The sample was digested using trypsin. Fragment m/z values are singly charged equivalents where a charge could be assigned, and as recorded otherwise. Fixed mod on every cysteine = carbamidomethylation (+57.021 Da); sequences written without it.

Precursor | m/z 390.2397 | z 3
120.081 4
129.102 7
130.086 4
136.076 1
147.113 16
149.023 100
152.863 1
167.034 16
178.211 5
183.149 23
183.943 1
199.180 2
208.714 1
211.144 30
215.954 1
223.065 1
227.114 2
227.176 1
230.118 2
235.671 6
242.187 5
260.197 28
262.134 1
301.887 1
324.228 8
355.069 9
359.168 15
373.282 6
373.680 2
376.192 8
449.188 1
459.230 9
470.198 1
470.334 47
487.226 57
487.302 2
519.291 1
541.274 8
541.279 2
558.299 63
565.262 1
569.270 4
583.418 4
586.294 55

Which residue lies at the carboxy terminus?
Lysine (K).

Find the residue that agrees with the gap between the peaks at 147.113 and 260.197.
Between the peaks lies a gap of 113.084, matching leucine or isoleucine (L/I), for which the residue mass is 113.084.

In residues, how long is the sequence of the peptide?
Length: 10 residues.

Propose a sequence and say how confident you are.
SRDQVLPIIK - 0.99

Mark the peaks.
129.102  y1-H2O
130.086  y1-NH3
147.113  y1
183.149  internal-LP-CO
199.180  internal-II-CO
211.144  internal-LP
227.114  b2-NH3
227.176  internal-II
235.671  y4++
242.187  y2-H2O
260.197  y2
324.228  internal-LPI
359.168  b3
373.282  y3
459.230  a4
470.198  b4-NH3
470.334  y4
487.226  b4
558.299  a5
569.270  b5-NH3
583.418  y5
586.294  b5

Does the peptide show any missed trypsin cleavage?
Missed sites: 1, after R2.